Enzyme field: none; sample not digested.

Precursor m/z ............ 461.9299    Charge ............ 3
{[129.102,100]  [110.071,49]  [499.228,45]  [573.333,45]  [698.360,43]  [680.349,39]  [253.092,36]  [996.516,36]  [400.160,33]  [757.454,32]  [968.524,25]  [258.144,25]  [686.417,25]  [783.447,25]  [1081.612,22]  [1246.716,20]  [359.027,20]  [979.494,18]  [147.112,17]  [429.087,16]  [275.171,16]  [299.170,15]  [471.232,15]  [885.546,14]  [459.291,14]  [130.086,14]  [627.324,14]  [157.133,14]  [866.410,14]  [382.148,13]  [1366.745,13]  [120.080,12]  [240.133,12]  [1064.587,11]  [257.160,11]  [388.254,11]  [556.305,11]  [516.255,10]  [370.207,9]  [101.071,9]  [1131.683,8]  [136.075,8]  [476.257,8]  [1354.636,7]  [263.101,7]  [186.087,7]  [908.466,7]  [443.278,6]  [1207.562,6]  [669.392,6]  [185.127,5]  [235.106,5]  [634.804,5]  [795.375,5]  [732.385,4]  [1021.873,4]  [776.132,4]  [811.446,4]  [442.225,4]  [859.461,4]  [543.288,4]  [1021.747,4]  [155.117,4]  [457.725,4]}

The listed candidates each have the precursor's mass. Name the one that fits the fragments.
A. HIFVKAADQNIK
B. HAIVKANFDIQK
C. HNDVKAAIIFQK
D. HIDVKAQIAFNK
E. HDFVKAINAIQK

Chosen: E (HDFVKAINAIQK). Per candidate, the matched b and y ions number 2 for A, 5 for B, 3 for C, 3 for D and 18 for E.

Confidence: confident, 99%
Ion assignments: y1 (147.112), y2 (275.171), y3 (388.254), y4 (459.291), y5 (573.333), y6 (686.417), y7 (757.454), y8 (885.546), y8++ (443.278), y10 (1131.683), y11 (1246.716), b2 (253.092), b3 (400.160), b4 (499.228), b5 (627.324), b6 (698.360), b7 (811.446), b9 (996.516), y1-H2O (129.102), y1-NH3 (130.086), y2-H2O (257.160), y2-NH3 (258.144), y5-NH3 (556.305), y6-NH3 (669.392), b3-H2O (382.148), b6-H2O (680.349), b8-NH3 (908.466), b9-NH3 (979.494), a4 (471.232), a7 (783.447), a9 (968.524), internal-AI-CO (157.133), internal-AI (185.127), internal-NA (186.087), internal-DF-CO (235.106), internal-DF (263.101), internal-AIN (299.170), internal-AINA (370.207), immonium Q (101.071), immonium H (110.071), immonium F (120.080)